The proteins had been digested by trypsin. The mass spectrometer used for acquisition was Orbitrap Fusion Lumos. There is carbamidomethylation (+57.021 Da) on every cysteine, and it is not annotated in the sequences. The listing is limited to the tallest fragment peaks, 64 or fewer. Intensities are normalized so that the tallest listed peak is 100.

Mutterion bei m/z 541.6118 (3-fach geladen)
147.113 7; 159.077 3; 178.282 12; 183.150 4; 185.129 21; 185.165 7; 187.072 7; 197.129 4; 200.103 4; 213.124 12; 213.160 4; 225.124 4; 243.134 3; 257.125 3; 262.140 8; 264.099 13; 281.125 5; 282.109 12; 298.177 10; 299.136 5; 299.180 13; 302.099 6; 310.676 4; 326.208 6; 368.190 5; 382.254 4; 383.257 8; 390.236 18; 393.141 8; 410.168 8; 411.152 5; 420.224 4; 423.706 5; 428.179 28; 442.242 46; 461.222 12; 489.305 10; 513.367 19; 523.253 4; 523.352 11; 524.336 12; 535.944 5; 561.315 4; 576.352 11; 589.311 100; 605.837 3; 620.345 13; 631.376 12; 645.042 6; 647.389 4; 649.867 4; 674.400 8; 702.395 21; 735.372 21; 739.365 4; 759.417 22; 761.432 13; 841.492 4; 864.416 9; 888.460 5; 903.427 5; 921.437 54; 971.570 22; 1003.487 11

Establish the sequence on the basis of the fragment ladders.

Since the precursor at m/z 541.6118 has charge 3+, its neutral mass is 1621.814 Da.

In the y series, reading runs from the C-terminus and begins at water plus a proton (19.018):
y1 147.113: +128.095 = K
y2 262.140: +115.027 = D
y3 390.236: +128.096 = K
y4 489.305: +99.069 = V
y5 620.345: +131.040 = M
y6 735.372: +115.027 = D
y7 864.416: +129.044 = E
y8 921.437: +57.021 = G
From: last y ion; to: whole peptide (MH+); difference: 701.38 = a gap, not read here

Beginning at a proton (1.007), read the b ions from the N-terminus:
b 442.242: +441.235 = a gap, not read here
b 589.311: +147.069 = F
b 702.395: +113.084 = L/I
b 759.417: +57.022 = G
b 888.460: +129.043 = E
b 1003.487: +115.027 = D

What the steps support is [gap 441.235]FLGEDMVKDK; they leave the rest open. Leu and Ile weigh the same, so both are written L.

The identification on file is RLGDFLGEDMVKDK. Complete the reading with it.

441.235: RLGD, 441.234 by calculation
The peptide's calculated mass is 1621.813 Da.

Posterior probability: 99%
Peaks accounted for: 589.311 -> b5 | 921.437 -> y8 | 442.242 -> b4 | 759.417 -> b7 | 702.395 -> b6 | 735.372 -> y6 | 390.236 -> y3 | 620.345 -> y5 | 461.222 -> y8++ | 1003.487 -> b9 | 489.305 -> y4 | 864.416 -> y7 | 262.140 -> y2 | 674.400 -> a6 | 187.072 -> internal GE | 147.113 -> y1 | 302.099 -> internal GED | 368.190 -> y6++ | 903.427 -> y8-H2O | 888.460 -> b8 | 423.706 -> y7-H2O++ | 310.676 -> y5++ | 561.315 -> a5 | 159.077 -> internal GE-CO